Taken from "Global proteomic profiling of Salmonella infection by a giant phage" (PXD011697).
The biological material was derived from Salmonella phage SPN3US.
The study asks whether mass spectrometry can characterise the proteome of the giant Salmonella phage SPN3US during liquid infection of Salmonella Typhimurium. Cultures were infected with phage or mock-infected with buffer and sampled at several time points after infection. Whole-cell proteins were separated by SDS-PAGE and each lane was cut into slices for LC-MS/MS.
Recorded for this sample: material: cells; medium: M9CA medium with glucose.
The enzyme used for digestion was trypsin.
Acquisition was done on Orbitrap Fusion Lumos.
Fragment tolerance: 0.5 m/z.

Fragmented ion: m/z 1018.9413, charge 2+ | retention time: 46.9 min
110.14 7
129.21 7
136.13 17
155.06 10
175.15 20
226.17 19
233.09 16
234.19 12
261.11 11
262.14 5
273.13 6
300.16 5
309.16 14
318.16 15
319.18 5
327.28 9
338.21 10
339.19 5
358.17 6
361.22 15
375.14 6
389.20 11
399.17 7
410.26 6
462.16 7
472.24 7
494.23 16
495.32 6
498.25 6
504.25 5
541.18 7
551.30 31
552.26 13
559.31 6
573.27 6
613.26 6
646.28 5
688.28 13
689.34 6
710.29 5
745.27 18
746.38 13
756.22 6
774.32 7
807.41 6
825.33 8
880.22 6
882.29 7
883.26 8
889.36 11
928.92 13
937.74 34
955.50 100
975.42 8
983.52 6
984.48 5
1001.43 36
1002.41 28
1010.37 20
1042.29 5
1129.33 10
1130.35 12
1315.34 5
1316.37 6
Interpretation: YPGATTMWSC(cam)HGHGPYSK [0.99]
PTMs: carbamidomethylation on C10; Explained intensity: 38%; Bonds covered: 11 of 17; Source protein: Uncharacterized protein (SPN3US_0114, G5DEK7); Position in protein: 43-60; Order not fixed by the main ion series: T6-C10, P15-Y16, S17-K18
Interpreted peaks:
110.14 7 Imm-H
129.21 7 y1-H2O
136.13 17 ?
155.06 10 ?
175.15 20 ?
226.17 19 ?
233.09 16 a2
234.19 12 y2
261.11 11 b2
262.14 5 ?
273.13 6 ?
300.16 5 b3-H2O
309.16 14 ?
318.16 15 b3
319.18 5 ?
327.28 9 ?
338.21 10 ?
339.19 5 ?
358.17 6 ?
361.22 15 a4
375.14 6 ?
389.20 11 b4
399.17 7 ?
410.26 6 ?
462.16 7 a5
472.24 7 b5-H2O
494.23 16 y4
495.32 6 y4 iso1
498.25 6 ?
504.25 5 ?
541.18 7 ?
551.30 31 y5
552.26 13 y5 iso1
559.31 6 ?
573.27 6 b6-H2O
613.26 6 ?
646.28 5 ?
688.28 13 y6
689.34 6 y6 iso1
710.29 5 ?
745.27 18 y7
746.38 13 ?
756.22 6 ?
774.32 7 y13++
807.41 6 ?
825.33 8 y14++
880.22 6 ?
882.29 7 y8
883.26 8 ?
889.36 11 y16++
928.92 13 ?
937.74 34 y17++
955.50 100 ?
975.42 8 ?
983.52 6 ?
984.48 5 ?
1001.43 36 ?
1002.41 28 ?
1010.37 20 ?
1042.29 5 ?
1129.33 10 ?
1130.35 12 ?
1315.34 5 ?
1316.37 6 ?